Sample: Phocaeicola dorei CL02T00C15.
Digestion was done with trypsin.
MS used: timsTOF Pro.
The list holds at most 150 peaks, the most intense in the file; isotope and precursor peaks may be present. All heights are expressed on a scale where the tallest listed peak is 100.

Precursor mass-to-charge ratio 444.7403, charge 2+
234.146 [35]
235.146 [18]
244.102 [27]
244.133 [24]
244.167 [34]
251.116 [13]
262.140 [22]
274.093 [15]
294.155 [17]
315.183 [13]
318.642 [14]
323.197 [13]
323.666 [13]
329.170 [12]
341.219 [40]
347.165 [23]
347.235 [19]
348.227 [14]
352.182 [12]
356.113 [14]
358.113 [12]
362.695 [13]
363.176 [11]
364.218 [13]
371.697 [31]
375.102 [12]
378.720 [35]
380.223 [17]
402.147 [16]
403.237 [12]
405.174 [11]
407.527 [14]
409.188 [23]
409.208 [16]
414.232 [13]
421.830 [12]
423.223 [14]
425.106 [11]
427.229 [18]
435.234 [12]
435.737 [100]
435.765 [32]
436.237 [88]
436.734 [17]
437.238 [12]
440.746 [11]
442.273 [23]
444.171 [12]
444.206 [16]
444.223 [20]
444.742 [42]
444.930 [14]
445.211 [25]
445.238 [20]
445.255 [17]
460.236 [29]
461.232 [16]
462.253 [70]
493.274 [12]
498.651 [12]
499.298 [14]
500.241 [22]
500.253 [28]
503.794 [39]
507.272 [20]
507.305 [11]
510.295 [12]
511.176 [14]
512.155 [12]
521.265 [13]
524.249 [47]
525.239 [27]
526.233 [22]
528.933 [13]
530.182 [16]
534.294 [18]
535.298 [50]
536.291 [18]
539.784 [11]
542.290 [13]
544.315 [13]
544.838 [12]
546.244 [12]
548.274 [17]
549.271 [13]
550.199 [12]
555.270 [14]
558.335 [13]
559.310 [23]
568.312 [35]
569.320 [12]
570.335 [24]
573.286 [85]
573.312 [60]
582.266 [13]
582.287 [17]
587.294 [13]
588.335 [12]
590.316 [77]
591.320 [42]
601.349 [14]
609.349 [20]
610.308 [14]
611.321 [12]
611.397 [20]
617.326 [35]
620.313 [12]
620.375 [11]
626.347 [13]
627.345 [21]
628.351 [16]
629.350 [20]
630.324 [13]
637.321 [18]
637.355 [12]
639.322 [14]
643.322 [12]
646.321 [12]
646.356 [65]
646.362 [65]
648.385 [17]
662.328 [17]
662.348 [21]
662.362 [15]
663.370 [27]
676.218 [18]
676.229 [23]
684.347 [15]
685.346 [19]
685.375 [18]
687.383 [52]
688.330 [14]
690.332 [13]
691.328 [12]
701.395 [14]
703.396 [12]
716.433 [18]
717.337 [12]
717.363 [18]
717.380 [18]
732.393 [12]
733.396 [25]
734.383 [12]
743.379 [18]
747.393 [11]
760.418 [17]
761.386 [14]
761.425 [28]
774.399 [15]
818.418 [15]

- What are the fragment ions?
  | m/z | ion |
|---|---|
| 435.737 | precursor-H2O++ |
| 436.237 | precursor-H2O++ 13C |
| 573.286 | y5-NH3 |
| 590.316 | y5 |
| 462.253 | y4 |
| 524.249 | b5-H2O |
| 444.742 | precursor++ |
| 591.320 | y5 13C |
| 234.146 | y2 |
| 525.239 | b5-NH3 |
| 347.235 | y3 |
| 637.321 | b6-H2O |
| 427.229 | b4 |
| 685.375 | y6-H2O |
| 743.379 | y7-NH3 |
| 760.418 | y7 |
| 436.734 | precursor-H2O++ 13C2 |
| 444.206 | QDLS internal |
| 703.396 | y6 |
| 437.238 | precursor-H2O++ 13C3 |

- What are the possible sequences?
  QGIQDLSK - near certain